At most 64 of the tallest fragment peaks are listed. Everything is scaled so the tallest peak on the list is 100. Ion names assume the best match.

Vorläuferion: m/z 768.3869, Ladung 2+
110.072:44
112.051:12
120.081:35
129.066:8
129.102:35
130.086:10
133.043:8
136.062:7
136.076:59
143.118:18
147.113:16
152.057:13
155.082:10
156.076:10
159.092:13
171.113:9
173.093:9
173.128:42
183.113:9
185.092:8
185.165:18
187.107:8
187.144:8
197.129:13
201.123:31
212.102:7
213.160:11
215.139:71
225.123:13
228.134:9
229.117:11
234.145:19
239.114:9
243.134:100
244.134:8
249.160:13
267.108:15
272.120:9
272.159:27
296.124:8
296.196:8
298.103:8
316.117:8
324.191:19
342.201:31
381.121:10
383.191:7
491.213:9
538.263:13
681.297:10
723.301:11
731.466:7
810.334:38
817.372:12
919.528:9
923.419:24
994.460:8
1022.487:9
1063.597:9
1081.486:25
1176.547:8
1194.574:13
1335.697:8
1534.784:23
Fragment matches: y3 at 272.159, y5 at 538.263, y9 at 994.460, y10 at 1081.486, y11 at 1194.574, b2 at 243.134, b3 at 342.201, y4-H2O at 383.191, y11-H2O at 1176.547, b2-H2O at 225.123, b3-H2O at 324.191, a2 at 215.139, imm. H at 110.072
Candidates, best first:
  ELVLSNNDLHEPGV, 85%
Modified residues: none
Intensity explained: 34%
Protein match: Ribonuclease inhibitor (Rnh1, Q91VI7)
Position in protein: 169-182
Neutral mass: 1534.759 Da
Order not fixed by the main ion series: E1-L2, N6-L9, H10-E11, P12-V14

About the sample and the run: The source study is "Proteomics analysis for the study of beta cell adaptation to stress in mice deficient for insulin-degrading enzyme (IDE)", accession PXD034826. This sample is of Mus musculus origin. Experimental condition: strain: NOD; material: pancreatic islets. Protein digestion was performed with trypsin. The instrument was timsTOF. Where isotope peaks gave a fragment's charge, it was converted to its singly charged m/z.